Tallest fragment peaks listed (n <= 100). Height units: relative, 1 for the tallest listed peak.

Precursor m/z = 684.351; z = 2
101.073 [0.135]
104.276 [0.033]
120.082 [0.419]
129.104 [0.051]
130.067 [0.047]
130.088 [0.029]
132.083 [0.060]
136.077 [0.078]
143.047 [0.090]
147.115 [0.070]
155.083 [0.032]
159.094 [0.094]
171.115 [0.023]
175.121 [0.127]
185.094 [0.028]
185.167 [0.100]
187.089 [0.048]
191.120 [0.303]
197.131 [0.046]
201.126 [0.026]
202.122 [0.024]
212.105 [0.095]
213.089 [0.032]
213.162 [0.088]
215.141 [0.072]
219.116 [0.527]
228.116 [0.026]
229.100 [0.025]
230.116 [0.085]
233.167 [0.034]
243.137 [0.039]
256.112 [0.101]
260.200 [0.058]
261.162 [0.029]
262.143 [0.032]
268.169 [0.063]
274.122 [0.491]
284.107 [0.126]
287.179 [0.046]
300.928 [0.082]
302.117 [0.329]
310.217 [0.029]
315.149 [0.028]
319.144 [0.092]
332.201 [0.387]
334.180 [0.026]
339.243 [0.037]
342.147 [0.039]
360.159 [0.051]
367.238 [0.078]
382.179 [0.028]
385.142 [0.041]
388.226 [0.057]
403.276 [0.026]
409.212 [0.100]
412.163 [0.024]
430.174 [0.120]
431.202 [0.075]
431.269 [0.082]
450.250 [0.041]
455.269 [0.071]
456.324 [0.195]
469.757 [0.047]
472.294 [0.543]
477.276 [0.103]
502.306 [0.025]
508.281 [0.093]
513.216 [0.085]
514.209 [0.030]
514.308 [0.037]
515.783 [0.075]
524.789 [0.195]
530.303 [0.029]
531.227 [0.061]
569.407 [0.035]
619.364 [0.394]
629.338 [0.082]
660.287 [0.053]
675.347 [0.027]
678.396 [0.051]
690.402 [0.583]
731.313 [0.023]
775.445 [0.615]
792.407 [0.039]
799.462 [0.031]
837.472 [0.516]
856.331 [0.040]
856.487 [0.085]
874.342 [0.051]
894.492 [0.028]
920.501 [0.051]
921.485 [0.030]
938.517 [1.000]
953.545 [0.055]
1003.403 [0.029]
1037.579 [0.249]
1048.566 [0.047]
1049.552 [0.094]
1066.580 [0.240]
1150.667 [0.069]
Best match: N(deam)WQTFAFPTVR
Confidence: very strong
Molecular formula: C65H90N16O17 | Share of listed intensity explained: 59% | Bond coverage: 7 of 10 | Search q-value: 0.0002 | Measured neutral mass: 1366.687 Da | Order not shown by the fragments: N1-W2, P8-V10
Annotated peaks:
y8: 938.517
y6: 690.402
y4: 472.294
int. FA: 219.116
y7: 837.472
a2: 274.122
Imm-F: 120.082
y5: 619.364
b2: 302.117
int. FA-CO: 191.120
y9: 1066.580
y9-H2O++: 524.789
Imm-Q: 101.073
y1: 175.121
b2-H2O: 284.107
b3: 430.174
int. QT-H2O: 212.105
y9-NH3: 1049.552
Imm-W: 159.094
b4-H2O: 513.216
int. QT: 230.116
y4-NH3: 455.269
b4: 531.227
b5-H2O: 660.287
y9-H2O: 1048.566
int. WQ: 315.149
precursor-H2O++: 675.347
int. TV: 201.126
b3-H2O: 412.163
int. QT-CO: 202.122

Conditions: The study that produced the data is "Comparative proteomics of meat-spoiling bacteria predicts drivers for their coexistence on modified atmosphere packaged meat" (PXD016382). Conditions of this sample: material: bacterial cells; medium: meat simulation medium; time: exponential growth phase. The digestion used trypsin. MS/MS on Q Exactive HF-X, fragmentation by HCD.